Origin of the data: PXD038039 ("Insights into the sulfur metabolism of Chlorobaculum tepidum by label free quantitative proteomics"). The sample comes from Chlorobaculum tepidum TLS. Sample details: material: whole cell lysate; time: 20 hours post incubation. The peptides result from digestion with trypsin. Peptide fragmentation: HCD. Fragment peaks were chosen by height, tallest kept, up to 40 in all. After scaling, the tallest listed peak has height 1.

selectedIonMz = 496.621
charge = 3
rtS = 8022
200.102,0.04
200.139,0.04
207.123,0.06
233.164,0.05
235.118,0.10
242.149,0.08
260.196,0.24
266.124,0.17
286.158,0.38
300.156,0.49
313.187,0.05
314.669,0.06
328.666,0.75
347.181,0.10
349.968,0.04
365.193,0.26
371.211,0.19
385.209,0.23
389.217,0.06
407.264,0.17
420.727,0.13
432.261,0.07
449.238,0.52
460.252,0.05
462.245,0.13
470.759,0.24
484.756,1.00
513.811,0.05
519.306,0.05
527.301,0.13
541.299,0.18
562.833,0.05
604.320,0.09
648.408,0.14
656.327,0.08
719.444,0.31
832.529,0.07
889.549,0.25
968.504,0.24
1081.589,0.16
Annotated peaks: 260.196 y2 | 407.264 y3 | 648.408 y6 | 719.444 y7 | 832.529 y8 | 889.549 y9 | 513.811 y10^2 | 266.124 b2 | 365.193 b3 | 462.245 b4 | 300.156 b5^2 | 656.327 b6 | 328.666 b6^2 | 385.209 b7^2 | 420.727 b8^2 | 449.238 b9^2 | 968.504 b10 | 484.756 b10^2 | 1081.589 b11 | 541.299 b11^2 | 347.181 b3-H2O | 200.102 int AGA | 207.123 int PH-CO | 235.118 int PH | 242.149 int GLA | 313.187 int LAGA | 389.217 int GAIF
Plausible peptides:
- HQVPHGLAGAIFLK: near certain, 99%
PTMs: none | Molecular formula: C70H110N20O16 | Explained intensity: 81% | Bond coverage: 11 of 13 | Protein's organism: Chlorobaculum tepidum | Precursor neutral mass: 1486.841 Da | Residues whose order the peaks leave open: H1-Q2, L13-K14